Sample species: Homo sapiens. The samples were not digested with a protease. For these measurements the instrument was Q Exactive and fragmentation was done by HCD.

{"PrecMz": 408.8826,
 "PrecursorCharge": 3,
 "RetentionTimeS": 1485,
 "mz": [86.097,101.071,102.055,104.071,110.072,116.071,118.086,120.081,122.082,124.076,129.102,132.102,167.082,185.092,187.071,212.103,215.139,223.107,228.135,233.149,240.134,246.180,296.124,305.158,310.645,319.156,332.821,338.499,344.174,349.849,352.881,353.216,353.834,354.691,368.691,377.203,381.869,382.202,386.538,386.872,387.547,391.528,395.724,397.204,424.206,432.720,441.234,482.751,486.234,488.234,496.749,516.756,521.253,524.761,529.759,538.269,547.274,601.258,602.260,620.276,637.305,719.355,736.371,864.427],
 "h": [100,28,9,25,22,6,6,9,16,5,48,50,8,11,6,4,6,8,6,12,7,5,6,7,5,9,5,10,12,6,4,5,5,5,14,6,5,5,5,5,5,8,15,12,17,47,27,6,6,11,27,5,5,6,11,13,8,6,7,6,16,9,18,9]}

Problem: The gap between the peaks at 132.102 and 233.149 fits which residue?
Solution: The distance between the peaks is 101.047, which fits the residue mass of threonine (T), 101.048.

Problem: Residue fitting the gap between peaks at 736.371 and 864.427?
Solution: A residue mass of 128.059, that of glutamine (Q), matches the observed gap of 128.056.

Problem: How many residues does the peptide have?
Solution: Number of residues: 10.

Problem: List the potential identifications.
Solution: KENQHVQQTL
Estimated probability: 0.99

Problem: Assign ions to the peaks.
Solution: 86.097 = imm L/I, 101.071 = imm Q, 102.055 = imm E, 110.072 = imm H, 132.102 = y1, 215.139 = y2-18, 228.135 = VQ internal, 233.149 = y2, 240.134 = b2-18, 310.645 = b5-17(2+), 319.156 = b5(2+), 354.691 = y6-17(2+), 368.691 = b6(2+), 424.206 = b7-17(2+), 432.720 = b7(2+), 488.234 = b8-17(2+), 496.749 = b8(2+), 538.269 = b9-18(2+), 547.274 = b9(2+), 620.276 = b5-17, 637.305 = b5, 719.355 = b6-17, 736.371 = b6, 864.427 = b7